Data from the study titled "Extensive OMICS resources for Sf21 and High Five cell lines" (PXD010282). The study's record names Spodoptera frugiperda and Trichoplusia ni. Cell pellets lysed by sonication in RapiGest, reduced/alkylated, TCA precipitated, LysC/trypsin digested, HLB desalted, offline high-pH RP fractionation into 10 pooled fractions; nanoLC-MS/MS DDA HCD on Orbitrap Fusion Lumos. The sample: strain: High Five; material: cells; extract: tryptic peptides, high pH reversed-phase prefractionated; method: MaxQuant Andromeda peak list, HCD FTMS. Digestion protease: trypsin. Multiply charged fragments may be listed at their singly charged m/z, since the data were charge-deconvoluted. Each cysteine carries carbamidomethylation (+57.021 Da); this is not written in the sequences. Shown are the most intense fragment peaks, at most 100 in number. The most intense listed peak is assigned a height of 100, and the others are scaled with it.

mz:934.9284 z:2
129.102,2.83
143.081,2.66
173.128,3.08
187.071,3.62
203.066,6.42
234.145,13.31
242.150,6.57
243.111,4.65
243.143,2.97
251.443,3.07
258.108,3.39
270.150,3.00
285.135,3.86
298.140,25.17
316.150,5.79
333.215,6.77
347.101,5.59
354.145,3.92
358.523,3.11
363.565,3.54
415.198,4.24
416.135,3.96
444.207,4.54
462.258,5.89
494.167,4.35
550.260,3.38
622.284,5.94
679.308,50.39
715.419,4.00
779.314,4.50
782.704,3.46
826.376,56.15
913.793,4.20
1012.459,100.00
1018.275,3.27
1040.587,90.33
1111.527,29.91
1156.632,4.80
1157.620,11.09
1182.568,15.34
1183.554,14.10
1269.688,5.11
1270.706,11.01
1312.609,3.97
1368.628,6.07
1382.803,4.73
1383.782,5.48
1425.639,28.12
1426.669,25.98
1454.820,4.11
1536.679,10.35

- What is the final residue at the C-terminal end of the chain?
  Lysine, written K.

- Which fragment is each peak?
  234.145 [y2], 333.215 [y3], 462.258 [y4], 622.284 [y5], 679.308 [y6], 826.376 [y7], 1012.459 [y8], 1111.527 [y9], 1182.568 [y10], 1368.628 [y12], 1425.639 [y13], 203.066 [b2], 316.150 [b3], 444.207 [b4], 129.102 [y1-H2O], 1536.679 [y14-NH3], 298.140 [b3-H2O], 187.071 [internal-GE], 242.150 [internal-IQ], 243.111 [internal-QGG], 258.108 [internal-GEA], 347.101 [internal-GCE], 494.167 [internal-FGCE]

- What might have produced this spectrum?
  DSIQGGEAVWFGCEVSK (confidence 99%)